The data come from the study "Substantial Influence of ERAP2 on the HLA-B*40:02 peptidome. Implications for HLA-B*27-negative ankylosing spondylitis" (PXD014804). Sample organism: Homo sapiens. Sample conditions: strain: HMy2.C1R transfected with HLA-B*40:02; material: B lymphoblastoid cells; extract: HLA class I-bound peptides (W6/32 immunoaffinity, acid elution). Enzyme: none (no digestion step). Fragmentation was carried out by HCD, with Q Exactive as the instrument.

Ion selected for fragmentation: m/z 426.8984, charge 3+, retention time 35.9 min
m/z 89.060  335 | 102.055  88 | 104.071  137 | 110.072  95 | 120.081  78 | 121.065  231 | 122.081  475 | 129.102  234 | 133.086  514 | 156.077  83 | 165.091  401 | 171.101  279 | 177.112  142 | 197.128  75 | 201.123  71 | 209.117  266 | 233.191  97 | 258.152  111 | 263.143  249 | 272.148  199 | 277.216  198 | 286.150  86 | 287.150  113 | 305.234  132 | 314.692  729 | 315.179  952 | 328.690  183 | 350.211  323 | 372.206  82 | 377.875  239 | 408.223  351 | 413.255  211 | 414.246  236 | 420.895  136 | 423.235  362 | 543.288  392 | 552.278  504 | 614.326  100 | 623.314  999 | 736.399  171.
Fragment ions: y3 +TRF at 423.235, y4 +E at 552.278, y5 +A at 623.314, y6 +I at 736.399, b2 +RE at 286.150, b3 +K at 414.246, b4 +E at 543.288, b4^2 at 272.148, b5^2 +I at 328.690, b4-18^2 at 263.143, p-18^3 at 420.895, E immonium at 102.055, F immonium at 120.081
Rank 1: REKEIAETRF, high
Mods: none; Share of listed intensity explained: 35%; Backbone bonds with an ion: 6 of 9; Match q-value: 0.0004; Protein match: Nucleoprotein TPR (TPR, P12270); Location: 1205-1214; Measured neutral mass: 1277.673 Da